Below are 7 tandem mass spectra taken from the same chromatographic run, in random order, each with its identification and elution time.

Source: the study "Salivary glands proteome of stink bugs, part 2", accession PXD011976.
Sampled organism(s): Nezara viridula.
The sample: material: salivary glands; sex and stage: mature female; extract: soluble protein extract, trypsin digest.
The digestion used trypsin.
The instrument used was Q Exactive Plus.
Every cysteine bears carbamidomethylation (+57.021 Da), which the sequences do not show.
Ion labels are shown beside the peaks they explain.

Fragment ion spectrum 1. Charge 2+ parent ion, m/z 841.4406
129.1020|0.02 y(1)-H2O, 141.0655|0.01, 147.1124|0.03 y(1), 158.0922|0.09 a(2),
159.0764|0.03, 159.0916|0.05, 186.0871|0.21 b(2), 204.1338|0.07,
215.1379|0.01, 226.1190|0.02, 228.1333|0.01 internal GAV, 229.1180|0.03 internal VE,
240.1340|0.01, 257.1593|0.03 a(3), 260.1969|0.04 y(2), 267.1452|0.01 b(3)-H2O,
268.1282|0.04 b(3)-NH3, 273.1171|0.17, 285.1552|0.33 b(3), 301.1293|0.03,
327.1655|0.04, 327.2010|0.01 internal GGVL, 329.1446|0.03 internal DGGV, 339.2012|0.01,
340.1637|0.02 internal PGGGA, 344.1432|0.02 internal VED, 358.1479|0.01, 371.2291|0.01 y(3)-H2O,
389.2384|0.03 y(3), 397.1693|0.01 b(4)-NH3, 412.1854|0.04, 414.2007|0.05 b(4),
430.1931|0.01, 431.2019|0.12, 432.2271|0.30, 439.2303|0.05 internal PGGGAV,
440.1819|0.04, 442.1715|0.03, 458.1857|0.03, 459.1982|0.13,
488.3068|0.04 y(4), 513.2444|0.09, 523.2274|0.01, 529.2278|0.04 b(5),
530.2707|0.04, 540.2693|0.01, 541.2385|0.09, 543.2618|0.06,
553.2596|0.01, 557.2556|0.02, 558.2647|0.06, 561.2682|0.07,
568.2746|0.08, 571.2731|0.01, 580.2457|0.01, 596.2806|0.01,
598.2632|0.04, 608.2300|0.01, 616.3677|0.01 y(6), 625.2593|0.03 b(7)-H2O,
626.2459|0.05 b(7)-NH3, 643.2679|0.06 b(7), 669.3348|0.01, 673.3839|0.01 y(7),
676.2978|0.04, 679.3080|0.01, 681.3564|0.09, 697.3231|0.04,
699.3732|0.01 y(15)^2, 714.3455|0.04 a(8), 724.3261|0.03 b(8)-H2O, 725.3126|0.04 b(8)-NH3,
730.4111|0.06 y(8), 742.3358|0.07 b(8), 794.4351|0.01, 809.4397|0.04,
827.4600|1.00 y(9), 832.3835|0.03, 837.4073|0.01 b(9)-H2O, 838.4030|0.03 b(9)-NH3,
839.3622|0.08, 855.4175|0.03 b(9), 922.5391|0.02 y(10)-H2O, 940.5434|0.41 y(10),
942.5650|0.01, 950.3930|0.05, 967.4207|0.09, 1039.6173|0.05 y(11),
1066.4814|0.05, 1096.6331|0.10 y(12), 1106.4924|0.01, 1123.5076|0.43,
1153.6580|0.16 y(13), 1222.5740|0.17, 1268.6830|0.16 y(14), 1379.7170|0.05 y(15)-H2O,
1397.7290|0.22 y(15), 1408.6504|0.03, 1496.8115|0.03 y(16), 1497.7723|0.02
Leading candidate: NAVEDGGVLPGGGAVELK, probability 0.99
Recorded at 33.3 min

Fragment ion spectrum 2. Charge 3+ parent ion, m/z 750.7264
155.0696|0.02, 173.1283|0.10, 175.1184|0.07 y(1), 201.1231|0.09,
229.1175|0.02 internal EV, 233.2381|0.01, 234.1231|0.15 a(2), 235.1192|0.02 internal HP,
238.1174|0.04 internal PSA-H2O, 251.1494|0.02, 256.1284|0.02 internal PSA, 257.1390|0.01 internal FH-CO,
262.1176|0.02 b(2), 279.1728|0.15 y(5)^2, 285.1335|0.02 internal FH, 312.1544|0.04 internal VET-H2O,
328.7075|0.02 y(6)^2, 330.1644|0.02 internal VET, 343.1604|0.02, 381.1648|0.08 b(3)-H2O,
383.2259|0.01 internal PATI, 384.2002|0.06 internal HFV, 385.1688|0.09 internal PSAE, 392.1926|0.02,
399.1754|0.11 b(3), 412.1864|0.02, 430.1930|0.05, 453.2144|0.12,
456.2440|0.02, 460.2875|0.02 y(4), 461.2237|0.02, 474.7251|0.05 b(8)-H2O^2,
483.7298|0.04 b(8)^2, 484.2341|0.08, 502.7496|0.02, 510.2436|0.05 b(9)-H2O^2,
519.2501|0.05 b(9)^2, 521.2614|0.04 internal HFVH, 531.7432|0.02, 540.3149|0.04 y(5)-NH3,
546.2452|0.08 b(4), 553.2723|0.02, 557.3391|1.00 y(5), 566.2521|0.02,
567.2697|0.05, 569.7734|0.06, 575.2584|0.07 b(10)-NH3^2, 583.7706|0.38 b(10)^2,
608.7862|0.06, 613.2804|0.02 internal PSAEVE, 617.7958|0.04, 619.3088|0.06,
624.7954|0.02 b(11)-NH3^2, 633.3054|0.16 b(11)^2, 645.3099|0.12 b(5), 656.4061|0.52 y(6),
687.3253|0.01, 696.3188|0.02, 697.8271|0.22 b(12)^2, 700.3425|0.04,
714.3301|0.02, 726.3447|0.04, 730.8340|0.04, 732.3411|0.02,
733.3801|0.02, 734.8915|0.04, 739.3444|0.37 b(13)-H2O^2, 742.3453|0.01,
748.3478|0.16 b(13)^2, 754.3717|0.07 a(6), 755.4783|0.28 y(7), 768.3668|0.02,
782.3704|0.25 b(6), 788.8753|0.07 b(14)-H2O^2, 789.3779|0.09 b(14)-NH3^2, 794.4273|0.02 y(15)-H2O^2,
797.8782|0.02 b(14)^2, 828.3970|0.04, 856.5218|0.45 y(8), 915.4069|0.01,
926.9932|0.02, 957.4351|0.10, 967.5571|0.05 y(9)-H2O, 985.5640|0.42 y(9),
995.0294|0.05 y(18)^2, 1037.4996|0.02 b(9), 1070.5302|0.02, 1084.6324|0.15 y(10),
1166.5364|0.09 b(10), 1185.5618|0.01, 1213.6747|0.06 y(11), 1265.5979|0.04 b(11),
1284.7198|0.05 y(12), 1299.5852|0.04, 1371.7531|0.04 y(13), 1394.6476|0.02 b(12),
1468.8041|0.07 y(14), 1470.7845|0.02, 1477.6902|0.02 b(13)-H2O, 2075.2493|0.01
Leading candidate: NFHFVHPSAEVETVVPATIR, probability 0.99
Probable second peptide in the scan: SLNDIEQFYNTR [z=2] - 201.12 b(2); 430.19 b(4); 553.27 y(4); 700.34 y(5); 828.40 y(6); 957.44 y(7); 1070.53 y(8); 1299.59 y(10)
Recorded at 37.5 min

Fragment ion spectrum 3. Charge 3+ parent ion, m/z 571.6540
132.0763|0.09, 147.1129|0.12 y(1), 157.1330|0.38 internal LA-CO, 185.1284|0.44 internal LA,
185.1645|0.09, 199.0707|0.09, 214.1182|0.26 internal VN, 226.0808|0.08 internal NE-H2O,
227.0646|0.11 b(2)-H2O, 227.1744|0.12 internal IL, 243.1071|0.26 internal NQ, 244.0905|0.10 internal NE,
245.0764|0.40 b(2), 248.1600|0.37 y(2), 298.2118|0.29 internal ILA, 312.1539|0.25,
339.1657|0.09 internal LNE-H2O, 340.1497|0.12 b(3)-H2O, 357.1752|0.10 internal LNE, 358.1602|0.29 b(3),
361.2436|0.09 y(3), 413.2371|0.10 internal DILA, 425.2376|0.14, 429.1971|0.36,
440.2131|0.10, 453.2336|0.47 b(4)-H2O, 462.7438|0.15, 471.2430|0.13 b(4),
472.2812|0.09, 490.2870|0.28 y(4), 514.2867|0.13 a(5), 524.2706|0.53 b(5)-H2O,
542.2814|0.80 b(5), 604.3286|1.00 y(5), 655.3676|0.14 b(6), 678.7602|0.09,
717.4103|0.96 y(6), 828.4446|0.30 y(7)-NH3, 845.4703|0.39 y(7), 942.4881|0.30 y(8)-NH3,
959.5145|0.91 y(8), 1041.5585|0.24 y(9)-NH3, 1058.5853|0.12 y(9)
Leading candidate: EDILAIVNQLNELTK, probability 0.99
Recorded at 62.5 min

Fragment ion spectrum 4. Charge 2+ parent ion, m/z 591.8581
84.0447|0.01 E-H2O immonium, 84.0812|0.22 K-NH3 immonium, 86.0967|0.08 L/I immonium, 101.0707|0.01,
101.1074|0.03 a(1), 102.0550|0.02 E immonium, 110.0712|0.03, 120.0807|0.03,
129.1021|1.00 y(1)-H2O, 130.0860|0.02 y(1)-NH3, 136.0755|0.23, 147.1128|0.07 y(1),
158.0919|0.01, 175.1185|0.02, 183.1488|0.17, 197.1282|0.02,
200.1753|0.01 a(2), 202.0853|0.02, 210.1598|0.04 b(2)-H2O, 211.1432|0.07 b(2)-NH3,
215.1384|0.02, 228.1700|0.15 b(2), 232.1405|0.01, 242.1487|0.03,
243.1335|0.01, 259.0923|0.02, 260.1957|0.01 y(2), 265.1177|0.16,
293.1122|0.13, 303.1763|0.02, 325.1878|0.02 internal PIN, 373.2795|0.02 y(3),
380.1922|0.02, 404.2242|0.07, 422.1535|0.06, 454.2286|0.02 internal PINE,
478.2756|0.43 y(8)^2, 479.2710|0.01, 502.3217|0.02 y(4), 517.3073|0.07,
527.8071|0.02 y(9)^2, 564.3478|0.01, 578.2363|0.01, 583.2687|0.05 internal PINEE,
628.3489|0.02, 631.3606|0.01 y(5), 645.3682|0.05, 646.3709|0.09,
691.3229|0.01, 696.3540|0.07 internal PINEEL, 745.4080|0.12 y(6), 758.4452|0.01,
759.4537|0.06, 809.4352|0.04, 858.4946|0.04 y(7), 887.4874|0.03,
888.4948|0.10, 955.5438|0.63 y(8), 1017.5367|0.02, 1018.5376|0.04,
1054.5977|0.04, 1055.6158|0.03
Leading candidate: KVPINEELLK, probability 0.99
Probable second peptide in the scan: YEELQITAGR [z=2] - 175.12 y(1); 232.14 y(2); 293.11 b(2); 303.18 y(3); 404.22 y(4); 422.15 b(3); 517.31 y(5); 645.37 y(6); 758.45 y(7); 887.49 y(8)
Recorded at 25.8 min

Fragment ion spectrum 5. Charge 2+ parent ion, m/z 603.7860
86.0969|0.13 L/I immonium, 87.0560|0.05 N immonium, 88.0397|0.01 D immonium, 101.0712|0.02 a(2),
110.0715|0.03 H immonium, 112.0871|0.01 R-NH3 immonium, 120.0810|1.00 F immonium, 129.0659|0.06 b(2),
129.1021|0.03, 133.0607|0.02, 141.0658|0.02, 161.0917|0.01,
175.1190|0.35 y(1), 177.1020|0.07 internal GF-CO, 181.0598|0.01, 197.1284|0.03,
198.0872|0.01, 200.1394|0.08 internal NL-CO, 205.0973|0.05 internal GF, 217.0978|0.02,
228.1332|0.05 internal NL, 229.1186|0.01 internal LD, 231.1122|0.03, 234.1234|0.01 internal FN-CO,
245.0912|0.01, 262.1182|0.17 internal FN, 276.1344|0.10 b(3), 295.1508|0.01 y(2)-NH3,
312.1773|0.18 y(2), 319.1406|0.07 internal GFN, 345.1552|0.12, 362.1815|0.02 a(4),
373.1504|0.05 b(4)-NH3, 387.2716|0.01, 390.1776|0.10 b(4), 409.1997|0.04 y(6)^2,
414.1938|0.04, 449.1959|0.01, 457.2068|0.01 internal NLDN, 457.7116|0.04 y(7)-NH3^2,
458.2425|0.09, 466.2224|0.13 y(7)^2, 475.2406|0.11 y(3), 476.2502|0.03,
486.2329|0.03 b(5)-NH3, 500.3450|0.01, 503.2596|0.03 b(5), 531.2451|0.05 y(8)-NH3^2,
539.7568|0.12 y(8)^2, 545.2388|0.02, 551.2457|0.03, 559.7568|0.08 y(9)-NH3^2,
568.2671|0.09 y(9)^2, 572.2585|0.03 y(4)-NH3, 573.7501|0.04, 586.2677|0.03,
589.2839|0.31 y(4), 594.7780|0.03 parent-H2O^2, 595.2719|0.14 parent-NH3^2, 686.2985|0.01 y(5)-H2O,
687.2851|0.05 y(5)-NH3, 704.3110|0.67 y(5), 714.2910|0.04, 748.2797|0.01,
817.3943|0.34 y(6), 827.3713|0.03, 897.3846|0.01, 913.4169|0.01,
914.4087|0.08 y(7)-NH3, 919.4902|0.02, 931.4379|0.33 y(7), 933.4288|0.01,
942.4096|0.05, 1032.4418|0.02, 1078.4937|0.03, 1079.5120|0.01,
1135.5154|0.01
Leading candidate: AGFNLDNYHR, probability 0.99
Recorded at 24.1 min

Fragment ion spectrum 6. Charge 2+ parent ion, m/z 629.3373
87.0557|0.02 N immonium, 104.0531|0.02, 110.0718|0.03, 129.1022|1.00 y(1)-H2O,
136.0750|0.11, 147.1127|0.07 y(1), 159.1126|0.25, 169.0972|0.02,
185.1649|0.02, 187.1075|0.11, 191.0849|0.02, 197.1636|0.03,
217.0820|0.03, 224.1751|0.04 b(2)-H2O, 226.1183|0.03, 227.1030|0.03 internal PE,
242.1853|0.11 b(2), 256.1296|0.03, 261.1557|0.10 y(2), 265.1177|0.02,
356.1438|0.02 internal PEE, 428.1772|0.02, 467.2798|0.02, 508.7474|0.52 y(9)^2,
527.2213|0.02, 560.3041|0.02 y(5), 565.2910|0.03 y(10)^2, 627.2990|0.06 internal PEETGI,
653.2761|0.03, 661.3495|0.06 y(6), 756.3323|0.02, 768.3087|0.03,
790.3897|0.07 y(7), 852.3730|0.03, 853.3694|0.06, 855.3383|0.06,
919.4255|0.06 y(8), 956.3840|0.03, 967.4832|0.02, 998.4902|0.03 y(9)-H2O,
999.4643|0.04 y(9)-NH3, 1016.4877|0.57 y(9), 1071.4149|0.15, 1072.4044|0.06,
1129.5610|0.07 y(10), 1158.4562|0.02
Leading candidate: KLPEETGIENK, probability 0.99
Recorded at 16.6 min

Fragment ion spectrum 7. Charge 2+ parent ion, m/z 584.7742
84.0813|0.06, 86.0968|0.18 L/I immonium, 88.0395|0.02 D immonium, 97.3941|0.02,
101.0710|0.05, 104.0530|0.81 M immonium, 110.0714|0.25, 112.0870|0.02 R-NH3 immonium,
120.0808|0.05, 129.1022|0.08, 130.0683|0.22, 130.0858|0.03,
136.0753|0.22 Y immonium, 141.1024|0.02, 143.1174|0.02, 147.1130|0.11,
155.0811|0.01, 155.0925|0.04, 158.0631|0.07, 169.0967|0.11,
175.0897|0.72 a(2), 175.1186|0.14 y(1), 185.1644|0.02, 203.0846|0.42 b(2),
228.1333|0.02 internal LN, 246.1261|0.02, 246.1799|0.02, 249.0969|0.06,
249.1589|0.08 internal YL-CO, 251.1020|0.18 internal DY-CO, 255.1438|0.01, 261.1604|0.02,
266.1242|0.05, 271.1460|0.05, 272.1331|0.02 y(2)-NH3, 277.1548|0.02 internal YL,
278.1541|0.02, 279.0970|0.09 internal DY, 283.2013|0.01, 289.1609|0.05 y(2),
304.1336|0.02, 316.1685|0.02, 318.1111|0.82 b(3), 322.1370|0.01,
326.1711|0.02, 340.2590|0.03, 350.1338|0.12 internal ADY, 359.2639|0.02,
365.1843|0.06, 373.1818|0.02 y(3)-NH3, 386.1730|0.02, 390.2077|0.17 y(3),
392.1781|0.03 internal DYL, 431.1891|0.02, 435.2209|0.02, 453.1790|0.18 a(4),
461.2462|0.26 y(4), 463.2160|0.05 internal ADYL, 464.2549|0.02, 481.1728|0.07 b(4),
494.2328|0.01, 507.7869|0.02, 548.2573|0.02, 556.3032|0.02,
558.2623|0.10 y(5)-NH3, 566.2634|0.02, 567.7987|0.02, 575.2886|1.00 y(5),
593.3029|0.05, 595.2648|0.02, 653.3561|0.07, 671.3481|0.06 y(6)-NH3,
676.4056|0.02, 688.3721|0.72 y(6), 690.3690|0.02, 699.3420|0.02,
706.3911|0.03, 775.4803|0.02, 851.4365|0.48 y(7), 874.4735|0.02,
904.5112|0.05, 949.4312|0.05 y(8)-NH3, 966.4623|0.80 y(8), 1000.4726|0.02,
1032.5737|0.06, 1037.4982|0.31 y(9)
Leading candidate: MADYLNATNR, probability 0.99
Probable second peptide in the scan: HQEVVIVSMK [z=2] - 147.11 y(1); 266.12 b(2); 278.15 y(2); 365.18 y(3); 464.25 y(4); 494.23 b(4); 593.30 b(5); 676.41 y(6); 706.39 b(6); 904.51 y(8); 1032.57 y(9)
Recorded at 22.9 min